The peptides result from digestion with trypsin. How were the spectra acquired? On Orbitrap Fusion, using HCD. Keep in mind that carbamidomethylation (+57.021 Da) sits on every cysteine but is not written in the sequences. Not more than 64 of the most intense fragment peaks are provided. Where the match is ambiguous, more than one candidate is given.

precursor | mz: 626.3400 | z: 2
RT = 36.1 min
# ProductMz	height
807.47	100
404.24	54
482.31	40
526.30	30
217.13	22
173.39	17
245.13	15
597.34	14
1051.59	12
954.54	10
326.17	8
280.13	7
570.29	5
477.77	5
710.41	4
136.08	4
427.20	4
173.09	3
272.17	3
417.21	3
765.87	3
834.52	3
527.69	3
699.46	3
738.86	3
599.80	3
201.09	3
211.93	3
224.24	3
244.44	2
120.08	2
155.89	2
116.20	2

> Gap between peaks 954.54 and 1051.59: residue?
With a residue mass of 97.05, proline (P) matches the gap of 97.05.

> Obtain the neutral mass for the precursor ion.
It comes to 1250.665 Da, via (m/z − 1.00728) × 2.

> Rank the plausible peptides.
EAPFPLDPIPR [very strong]

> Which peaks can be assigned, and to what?
- Imm-F, 120.08
- a2, 173.09
- b2, 201.09
- int PF-CO, 217.13
- int PF, 245.13
- y2, 272.17
- b3-H2O, 280.13
- int PLD, 326.17
- y7²⁺, 404.24
- b4-H2O, 427.20
- y8²⁺, 477.77
- y4, 482.31
- y9²⁺, 526.30
- int PFPLD, 570.29
- y5, 597.34
- y6, 710.41
- y7, 807.47
- y8, 954.54
- y9, 1051.59

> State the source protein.
Circularly permuted ATP-grasp type 2 domain-containing protein (FEAC_01590, A0A0D8FZ02), residues 68 to 78.

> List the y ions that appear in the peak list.
y2, y4, y5, y6, y7, y8 and y9.

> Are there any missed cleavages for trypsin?
No site was missed.

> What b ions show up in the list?
b2.